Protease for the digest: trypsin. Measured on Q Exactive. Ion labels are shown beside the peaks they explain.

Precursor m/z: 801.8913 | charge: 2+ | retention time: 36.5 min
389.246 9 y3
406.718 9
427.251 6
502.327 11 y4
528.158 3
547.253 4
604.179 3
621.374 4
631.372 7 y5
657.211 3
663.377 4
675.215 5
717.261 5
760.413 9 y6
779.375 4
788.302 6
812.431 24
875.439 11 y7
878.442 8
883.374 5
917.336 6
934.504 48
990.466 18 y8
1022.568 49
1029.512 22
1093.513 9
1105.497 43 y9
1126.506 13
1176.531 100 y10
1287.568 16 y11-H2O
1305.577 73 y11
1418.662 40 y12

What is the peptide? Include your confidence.
AILEADDDEELLEK
Probability correct: 0.99

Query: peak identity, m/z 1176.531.
m/z 1176.531 represents y10, namely the last 10 residues (ADDDEELLEK), charge 1+.

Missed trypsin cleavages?
It has none.